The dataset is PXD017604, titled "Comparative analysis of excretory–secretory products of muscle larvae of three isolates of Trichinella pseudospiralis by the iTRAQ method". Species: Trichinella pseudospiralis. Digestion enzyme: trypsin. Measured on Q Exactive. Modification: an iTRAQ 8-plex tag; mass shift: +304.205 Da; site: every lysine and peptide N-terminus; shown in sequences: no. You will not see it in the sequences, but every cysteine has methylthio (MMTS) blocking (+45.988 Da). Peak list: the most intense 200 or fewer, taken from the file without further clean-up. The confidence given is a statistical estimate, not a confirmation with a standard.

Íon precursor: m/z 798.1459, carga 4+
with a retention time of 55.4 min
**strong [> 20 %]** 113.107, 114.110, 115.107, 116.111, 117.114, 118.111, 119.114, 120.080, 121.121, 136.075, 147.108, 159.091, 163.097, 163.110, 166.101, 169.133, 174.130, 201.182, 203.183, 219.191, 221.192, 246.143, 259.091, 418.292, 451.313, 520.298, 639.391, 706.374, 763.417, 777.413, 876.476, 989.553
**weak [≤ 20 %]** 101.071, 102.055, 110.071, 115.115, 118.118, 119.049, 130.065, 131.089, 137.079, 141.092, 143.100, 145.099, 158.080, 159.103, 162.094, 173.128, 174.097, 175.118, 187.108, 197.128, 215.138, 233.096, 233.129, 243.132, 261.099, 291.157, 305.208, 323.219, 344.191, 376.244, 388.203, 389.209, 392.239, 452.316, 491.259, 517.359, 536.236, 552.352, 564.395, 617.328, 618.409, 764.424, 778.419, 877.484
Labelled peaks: 101.07 [imm(Q)], 102.06 [imm(E)], 113.11 [reporter ion], 114.11 [reporter ion], 115.11 [reporter ion], 115.12 [reporter ion], 116.11 [reporter ion], 117.11 [reporter ion], 118.11 [reporter ion], 118.12 [reporter ion], 119.11 [reporter ion], 121.12 [reporter ion], 136.08 [imm(Y)], 137.08 [imm(Y) isotope], 159.09 [imm(W)], 305.21 [whole tag], 344.19 [int PVF], 392.24 [b1], 451.31 [y1], 452.32 [y1 isotope], 520.30 [b2], 552.35 [y2], 639.39 [y3], 706.37 [b3], 777.41 [b4], 778.42 [b4 isotope], 876.48 [b5], 877.48 [b5 isotope], 989.55 [b6]
Sequence: SQWAVIEDQPVFCFTTNAYSTK (prob. 0.90)
Formula: C130[13C]14H217N33[15N]2O42S2
Order taken from the database: E7-Y19